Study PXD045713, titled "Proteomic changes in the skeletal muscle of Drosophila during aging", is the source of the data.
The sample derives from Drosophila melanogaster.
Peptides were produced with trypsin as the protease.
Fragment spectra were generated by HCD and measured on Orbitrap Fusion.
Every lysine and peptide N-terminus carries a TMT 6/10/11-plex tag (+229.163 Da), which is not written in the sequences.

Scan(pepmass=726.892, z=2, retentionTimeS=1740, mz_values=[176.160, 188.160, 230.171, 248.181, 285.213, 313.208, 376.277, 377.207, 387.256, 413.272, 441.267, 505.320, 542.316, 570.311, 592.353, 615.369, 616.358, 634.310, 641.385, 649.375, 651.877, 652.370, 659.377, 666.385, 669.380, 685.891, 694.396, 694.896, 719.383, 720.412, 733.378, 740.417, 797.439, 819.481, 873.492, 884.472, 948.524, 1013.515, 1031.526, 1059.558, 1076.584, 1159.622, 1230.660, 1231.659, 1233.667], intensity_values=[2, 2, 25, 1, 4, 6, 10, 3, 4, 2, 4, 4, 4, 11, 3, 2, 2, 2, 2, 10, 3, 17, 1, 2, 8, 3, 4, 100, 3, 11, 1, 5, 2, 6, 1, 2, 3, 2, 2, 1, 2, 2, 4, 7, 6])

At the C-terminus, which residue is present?
Residue: lysine (K).

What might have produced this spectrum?
#1 M(+15.99)QEVAGSEK: 0.99

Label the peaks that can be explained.
| m/z | ion |
|---|---|
| 230.171 | whole tag |
| 376.277 | y1+ |
| 377.207 | b1+ |
| 441.267 | b2-CH4SO+ |
| 505.320 | y2+ |
| 570.311 | b3-CH4SO+ |
| 592.353 | y3+ |
| 634.310 | b3+ |
| 649.375 | y4+ |
| 669.380 | b4-CH4SO+ |
| 694.896 | precursor-CH4SO++ |
| 720.412 | y5+ |
| 733.378 | b4+ |
| 740.417 | b5-CH4SO+ |
| 797.439 | b6-CH4SO+ |
| 819.481 | y6+ |
| 884.472 | b7-CH4SO+ |
| 948.524 | y7+ |
| 1013.515 | b8-CH4SO+ |
| 1059.558 | y8-NH3+ |
| 1076.584 | y8+ |

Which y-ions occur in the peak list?
y1, y2, y3, y4, y5, y6, y7 and y8.

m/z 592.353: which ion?
mz=592.353; ion=y3+; description=the last 3 residues (SEK), charge 1+